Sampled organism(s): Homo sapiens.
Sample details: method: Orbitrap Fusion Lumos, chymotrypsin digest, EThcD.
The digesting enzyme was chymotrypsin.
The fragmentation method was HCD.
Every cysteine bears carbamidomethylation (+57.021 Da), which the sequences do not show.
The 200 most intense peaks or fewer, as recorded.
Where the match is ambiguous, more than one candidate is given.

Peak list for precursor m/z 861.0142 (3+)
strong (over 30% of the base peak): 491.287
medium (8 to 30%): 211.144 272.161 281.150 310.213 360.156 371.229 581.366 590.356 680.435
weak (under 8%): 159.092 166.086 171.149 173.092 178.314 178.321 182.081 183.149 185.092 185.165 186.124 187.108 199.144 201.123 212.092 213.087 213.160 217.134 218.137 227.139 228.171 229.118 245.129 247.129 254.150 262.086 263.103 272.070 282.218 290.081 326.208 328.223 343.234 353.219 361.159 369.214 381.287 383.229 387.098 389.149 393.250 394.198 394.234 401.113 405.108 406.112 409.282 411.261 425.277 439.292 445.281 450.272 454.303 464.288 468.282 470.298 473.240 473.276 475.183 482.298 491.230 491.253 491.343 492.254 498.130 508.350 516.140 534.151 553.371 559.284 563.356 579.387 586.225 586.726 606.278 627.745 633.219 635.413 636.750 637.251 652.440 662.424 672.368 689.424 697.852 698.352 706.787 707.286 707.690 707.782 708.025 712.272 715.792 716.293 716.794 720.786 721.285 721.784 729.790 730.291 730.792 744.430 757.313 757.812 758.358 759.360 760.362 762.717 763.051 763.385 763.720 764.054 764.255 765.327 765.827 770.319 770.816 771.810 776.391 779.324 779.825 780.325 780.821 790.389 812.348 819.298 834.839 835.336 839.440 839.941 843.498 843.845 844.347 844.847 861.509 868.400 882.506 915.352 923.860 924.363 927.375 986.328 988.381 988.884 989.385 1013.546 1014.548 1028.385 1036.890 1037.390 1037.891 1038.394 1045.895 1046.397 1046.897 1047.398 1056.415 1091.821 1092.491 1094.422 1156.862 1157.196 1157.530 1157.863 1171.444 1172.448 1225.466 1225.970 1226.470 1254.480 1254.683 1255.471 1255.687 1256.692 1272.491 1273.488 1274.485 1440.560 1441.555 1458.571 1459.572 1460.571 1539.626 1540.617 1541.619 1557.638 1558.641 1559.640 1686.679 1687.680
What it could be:
  GKNTCNHDEDTWVECEDPFDL (confidence 0.90)
Error: +1.5 ppm
Intensity explained: 17%
Cleavages seen: 15 of 20
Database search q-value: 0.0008
Source protein: CD5 antigen-like (CD5L, O43866)
Taxon: Homo sapiens
What each peak is:
247.129	y_2
394.198	y_3
491.253	y_4
606.278	y_5
186.124	b_2
812.348	b_7
927.375	b_8
1056.415	b_9
1171.444	b_10
586.225	b_10^2
1272.491	b_11
636.750	b_11^2
1458.571	b_12
729.790	b_12^2
1557.638	b_13
779.324	b_13^2
1686.679	b_14
843.845	b_14^2
923.860	b_15^2
988.381	b_16^2
1045.895	b_17^2
1094.422	b_18^2
1225.466	b_20^2
229.118	y_2-H2O
473.240	y_4-H2O
1254.480	b_11-H2O
627.745	b_11-H2O^2
1440.560	b_12-H2O
1441.555	b_12-NH3
720.786	b_12-H2O^2
1539.626	b_13-H2O
1540.617	b_13-NH3
770.319	b_13-H2O^2
770.816	b_13-NH3^2
834.839	b_14-H2O^2
835.336	b_14-NH3^2
915.352	b_15-NH3^2
1036.890	b_17-H2O^2
1037.390	b_17-NH3^2
159.092	imm W
492.254	y_4 M+1
586.726	b_10^2 M+1
637.251	b_11^2 M+1
721.285	b_12-H2O^2 M+1
721.784	b_12-H2O^2 M+2
730.291	b_12^2 M+1
730.792	b_12^2 M+2
779.825	b_13^2 M+1
780.325	b_13^2 M+2
780.821	b_13^2 M+3
844.347	b_14^2 M+1
844.847	b_14^2 M+2
924.363	b_15^2 M+1
988.884	b_16^2 M+1
989.385	b_16^2 M+2
1037.891	b_17-NH3^2 M+1
1038.394	b_17-NH3^2 M+2
1046.397	b_17^2 M+1
1046.897	b_17^2 M+2
1047.398	b_17^2 M+3
1172.448	b_10 M+1
1225.970	b_20^2 M+1
1226.470	b_20^2 M+2
1273.488	b_11 M+1
1274.485	b_11 M+2
1459.572	b_12 M+1
1460.571	b_12 M+2
1541.619	b_13-NH3 M+1
1558.641	b_13 M+1
1559.640	b_13 M+2
1687.680	b_14 M+1